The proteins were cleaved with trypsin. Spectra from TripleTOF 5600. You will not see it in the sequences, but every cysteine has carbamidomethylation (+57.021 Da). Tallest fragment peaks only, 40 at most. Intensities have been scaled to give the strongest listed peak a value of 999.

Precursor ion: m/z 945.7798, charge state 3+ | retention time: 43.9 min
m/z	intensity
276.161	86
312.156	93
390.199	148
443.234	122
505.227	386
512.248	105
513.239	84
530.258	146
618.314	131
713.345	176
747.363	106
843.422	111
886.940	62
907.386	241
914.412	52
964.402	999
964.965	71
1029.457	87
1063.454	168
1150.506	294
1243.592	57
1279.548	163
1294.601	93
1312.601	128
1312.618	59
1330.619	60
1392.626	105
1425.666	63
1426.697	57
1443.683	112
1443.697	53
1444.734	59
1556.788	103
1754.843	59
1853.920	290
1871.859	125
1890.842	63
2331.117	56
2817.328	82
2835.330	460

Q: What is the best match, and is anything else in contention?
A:
- LSGNASPSAEDLTSILESVGCEIDNEK [0.99]

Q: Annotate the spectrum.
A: 964.40 -> y8; 2835.33 -> precursor; 505.23 -> y4; 1150.51 -> y10; 1853.92 -> b19-H2O; 907.39 -> y7; 1279.55 -> y11; 390.20 -> y3; 530.26 -> b6; 618.31 -> y5; 1312.60 -> b14-H2O; 747.36 -> y6; 1392.63 -> y12; 512.25 -> b6-H2O; 1556.79 -> b16; 1029.46 -> b11; 276.16 -> y2; 513.24 -> b6-NH3; 1425.67 -> b15-H2O; 1330.62 -> b14; 1754.84 -> b18-H2O; 1426.70 -> b15-NH3; 1243.59 -> b13; 2331.12 -> b23; 1443.70 -> b15; 914.41 -> b10

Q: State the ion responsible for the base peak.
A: The peak at m/z 964.402 is assigned to y8, which represents the last 8 residues (GCEIDNEK), charge 1+.

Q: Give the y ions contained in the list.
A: y2, y3, y4, y5, y6, y7, y8, y10, y11 and y12.

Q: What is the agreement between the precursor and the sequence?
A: The m/z should be 945.7782 in theory, so the error is +1.7 ppm.